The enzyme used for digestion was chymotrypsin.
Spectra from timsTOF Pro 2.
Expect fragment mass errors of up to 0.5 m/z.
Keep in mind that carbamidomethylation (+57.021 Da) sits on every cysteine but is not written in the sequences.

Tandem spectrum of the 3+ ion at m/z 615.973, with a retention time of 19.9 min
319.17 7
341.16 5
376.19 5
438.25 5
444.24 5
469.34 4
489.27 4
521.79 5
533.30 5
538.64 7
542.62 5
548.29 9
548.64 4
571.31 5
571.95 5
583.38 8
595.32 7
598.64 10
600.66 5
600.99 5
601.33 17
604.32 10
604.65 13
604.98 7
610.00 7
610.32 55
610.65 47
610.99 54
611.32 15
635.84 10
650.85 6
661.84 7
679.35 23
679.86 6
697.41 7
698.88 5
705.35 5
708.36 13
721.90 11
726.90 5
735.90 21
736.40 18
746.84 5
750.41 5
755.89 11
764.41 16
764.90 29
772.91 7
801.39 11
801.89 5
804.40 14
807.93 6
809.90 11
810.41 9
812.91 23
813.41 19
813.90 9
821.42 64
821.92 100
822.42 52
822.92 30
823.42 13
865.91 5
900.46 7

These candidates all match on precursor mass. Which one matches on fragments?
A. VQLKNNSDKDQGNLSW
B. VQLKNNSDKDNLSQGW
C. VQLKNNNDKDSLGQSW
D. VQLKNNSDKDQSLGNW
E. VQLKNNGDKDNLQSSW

Final answer: D, VQLKNNSDKDQSLGNW. Per candidate, the matched b and y ions number 8 for A, 7 for B, 6 for C, 14 for D and 7 for E.

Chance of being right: 99%
Fragment matches: 319.17 -> y2, 376.19 -> y3, 489.27 -> y4, 809.90 -> y14++, 341.16 -> b3, 469.34 -> b4, 583.38 -> b5, 697.41 -> b6, 571.95 -> b10++, 635.84 -> b11++, 735.90 -> b13++, 764.41 -> b14++, 821.42 -> b15++, 548.29 -> b15+++, 679.35 -> b12++ or b6-H2O, 610.32 -> p-H2O+++